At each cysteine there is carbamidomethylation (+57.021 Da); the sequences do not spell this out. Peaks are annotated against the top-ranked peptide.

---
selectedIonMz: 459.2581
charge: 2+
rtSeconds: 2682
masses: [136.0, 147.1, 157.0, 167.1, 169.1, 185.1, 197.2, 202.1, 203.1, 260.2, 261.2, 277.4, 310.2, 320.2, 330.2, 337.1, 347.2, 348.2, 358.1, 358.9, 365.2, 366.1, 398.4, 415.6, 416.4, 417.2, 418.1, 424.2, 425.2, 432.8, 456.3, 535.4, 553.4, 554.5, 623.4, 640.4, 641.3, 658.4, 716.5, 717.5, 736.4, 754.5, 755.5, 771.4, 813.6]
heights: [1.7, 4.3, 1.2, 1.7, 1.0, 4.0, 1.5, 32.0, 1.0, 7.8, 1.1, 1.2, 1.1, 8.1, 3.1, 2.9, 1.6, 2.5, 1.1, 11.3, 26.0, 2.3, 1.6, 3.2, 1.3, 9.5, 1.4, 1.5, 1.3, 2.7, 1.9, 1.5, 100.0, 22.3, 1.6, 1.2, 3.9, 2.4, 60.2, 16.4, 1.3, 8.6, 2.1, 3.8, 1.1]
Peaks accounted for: 147.1: y1, 260.2: y2, 553.4: y5, 716.5: y6, 358.9: y6^2+, 202.1: b2, 365.2: b3, 658.4: b6, 771.4: b7, 185.1: b2-17, 348.2: b3-17, 641.3: b6-17, 754.5: b7-17, 337.1: a3, 366.1: b3 13C, 554.5: y5 13C, 717.5: y6 13C, 755.5: b7-17 13C
Top candidate: SNYPPVLK
Probability: 0.99
Other contenders: none found
Calculated monoisotopic mass: 916.5018 Da; Matched intensity: 85%; Bond coverage: 4 of 7; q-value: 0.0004

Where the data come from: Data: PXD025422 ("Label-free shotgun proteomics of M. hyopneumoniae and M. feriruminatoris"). The study covers Mesomycoplasma hyopneumoniae 232 and Mycoplasma feriruminatoris. The sample: strain: 232; material: cells; medium: Hayflick medium without glucose with 0.5% sodium pyruvate; time: 48 h growth. Proteins were proteolysed with trypsin. Spectra were recorded on LTQ Orbitrap Velos using CID fragmentation. Fragment masses are of low resolution, good to about 0.5 m/z.